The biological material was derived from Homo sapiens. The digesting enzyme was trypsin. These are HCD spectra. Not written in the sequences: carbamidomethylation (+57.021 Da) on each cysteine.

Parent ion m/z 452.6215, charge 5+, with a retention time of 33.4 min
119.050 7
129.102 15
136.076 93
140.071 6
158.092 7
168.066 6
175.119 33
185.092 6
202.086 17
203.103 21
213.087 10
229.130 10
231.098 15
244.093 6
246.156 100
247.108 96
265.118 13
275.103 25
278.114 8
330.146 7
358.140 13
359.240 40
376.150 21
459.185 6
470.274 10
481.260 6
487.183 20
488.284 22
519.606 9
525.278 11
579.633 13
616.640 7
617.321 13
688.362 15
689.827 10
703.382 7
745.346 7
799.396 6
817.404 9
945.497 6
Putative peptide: EYTEYNEEKKKEAEELAR [confident]
Calculated monoisotopic mass: 2258.0703 Da; Precursor error: +0.4 ppm; Intensity explained: 67%; Source protein: STAM-binding protein (STAMBP, O95630); Protein's organism: Homo sapiens; Measured neutral mass: 2258.071 Da; Stretches of unproven order: E1-E4, N6-K10
Ion assignments: Y immonium (136.076), y1-17 (158.092), y1 (175.119), TE-28 internal (203.103), TE-18 internal (213.087), y2-17 (229.130), TE internal (231.098), NE internal (244.093), y2 (246.156), a2 (265.118), b2-18 (275.103), YN internal (278.114), y3 (359.240), b3-18 (376.150), y4-18 (470.274), y4 (488.284), y13(3+) (525.278), y14(3+) (579.633), y5 (617.321), y6 (688.362), y7-18 (799.396), y7 (817.404), y8 (945.497)